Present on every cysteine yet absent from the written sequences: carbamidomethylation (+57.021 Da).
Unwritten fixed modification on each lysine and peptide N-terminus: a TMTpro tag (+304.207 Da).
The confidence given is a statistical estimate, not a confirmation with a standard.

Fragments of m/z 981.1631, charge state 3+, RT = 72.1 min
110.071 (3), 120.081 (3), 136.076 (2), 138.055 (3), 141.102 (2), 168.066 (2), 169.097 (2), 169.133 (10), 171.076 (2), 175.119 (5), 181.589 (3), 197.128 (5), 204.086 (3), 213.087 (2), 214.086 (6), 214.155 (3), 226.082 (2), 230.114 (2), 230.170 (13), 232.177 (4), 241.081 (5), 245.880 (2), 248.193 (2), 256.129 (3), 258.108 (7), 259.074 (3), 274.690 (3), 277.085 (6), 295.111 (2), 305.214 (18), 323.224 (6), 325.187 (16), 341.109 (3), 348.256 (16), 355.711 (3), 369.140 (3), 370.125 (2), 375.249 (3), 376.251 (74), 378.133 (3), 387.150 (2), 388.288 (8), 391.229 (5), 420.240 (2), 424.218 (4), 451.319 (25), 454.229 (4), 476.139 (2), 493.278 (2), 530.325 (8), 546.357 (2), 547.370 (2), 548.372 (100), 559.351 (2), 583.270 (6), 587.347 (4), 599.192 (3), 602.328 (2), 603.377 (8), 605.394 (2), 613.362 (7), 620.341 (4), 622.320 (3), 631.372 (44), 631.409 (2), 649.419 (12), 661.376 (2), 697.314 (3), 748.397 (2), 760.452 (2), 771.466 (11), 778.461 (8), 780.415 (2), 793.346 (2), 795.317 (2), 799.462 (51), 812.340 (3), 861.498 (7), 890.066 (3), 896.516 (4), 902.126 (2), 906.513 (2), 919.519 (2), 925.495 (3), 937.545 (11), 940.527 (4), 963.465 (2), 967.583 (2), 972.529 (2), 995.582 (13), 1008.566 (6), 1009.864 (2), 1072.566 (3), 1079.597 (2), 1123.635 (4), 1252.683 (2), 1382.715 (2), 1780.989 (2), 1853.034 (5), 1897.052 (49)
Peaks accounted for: y1 +K = 451.319; y2 +P = 548.372; y2^2 = 274.690; y3 +T = 649.419; y4 +E = 778.461; y5 +M[Oxidation] = 925.495; y6 +F = 1072.566; b1 +A = 376.251; b3 +PG = 530.325; b4 +T = 631.372; b6 +PA = 799.462; b7 +P = 896.516; b8 +V = 995.582; b9 +Q = 1123.635; b10 +E = 1252.683; y3-H2O = 631.409; y4-H2O = 760.452; y5-CH4SO = 861.498; y6-CH4SO = 1008.566; y7-CH4SO = 1079.597; y10-CH4SO = 1382.715; b4-H2O = 613.362; a1 = 348.256; a4 = 603.377; a6 = 771.466; a8 = 967.583; int. PA-CO = 141.102; int. PA = 169.097; int. PV-CO = 169.133; int. PV = 197.128; int. QE-CO = 230.114; int. PGT = 256.129; int. QE = 258.108; int. M[Oxidation]E-H2O = 259.074; int. M[Oxidation]E = 277.085; int. FM[Oxidation] = 295.111; int. PVQ = 325.187; int. QEE-H2O = 369.140; int. M[Oxidation]ET = 378.133; int. QEE = 387.150; int. PGTPA = 424.218; int. PVQE = 454.229; int. PAPVQ = 493.278; int. PVQEE = 583.270; int. PAPVQE = 622.320; int. PVQEEN = 697.314; Imm-F = 120.081; whole tag = 305.214
What it could be:
1. APGTPAPVQEENDSTAFM[Oxidation]ETPK - firm, 99%
Mods: oxidation on M18
Calculated monoisotopic mass: 2940.4672 Da
Mass error: +0.1 ppm
Backbone bonds with an ion: 14 of 21
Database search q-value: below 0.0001
Protein match: Proliferation marker protein Ki-67 (Mki67, E9PVX6)
Protein's organism: Mus musculus

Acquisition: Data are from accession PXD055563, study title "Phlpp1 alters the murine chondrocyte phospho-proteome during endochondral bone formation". Species: Mus musculus. Sample details: material: chondrocytes; extract: total protein (unenriched); fraction: 05. Peptides were produced with trypsin as the protease. The mass spectrometer used for acquisition was Orbitrap Fusion Lumos.